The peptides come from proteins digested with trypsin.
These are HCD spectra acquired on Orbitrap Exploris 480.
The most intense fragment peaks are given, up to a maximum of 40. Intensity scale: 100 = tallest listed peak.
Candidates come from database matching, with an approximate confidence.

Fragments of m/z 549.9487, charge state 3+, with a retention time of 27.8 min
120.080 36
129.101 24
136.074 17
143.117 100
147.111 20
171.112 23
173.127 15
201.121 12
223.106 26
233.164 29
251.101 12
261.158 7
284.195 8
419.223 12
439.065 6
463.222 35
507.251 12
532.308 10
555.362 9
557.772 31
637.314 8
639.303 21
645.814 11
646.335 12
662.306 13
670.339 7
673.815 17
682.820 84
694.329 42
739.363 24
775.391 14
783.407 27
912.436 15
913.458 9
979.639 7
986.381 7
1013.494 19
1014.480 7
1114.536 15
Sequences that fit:
- GLISYTTEHNLSGQK, 99%
Mods: none; Elemental formula: C71H114N20O25; Theoretical neutral mass: 1646.8264 Da; Share of listed intensity explained: 68%; Bond coverage: 10 of 14; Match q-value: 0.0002; Precursor neutral mass: 1646.824 Da; Residues whose order the peaks leave open: G1-L2, H9-N10, S12-Q14
Assignments:
| m/z | ion |
|---|---|
| 129.101 | y1-H2O |
| 136.074 | Y immonium |
| 143.117 | a2 |
| 147.111 | y1 |
| 171.112 | b2 |
| 173.127 | internal-IS-CO |
| 201.121 | internal-IS |
| 223.106 | internal-SY-CO |
| 251.101 | internal-SY |
| 284.195 | b3 |
| 419.223 | y4 |
| 507.251 | y9^2+ |
| 532.308 | y5 |
| 557.772 | y10^2+ |
| 639.303 | y11^2+ |
| 673.815 | y12-H2O^2+ |
| 682.820 | y12^2+ |
| 739.363 | y13^2+ |
| 783.407 | y7 |
| 912.436 | y8 |
| 1013.494 | y9 |
| 1114.536 | y10 |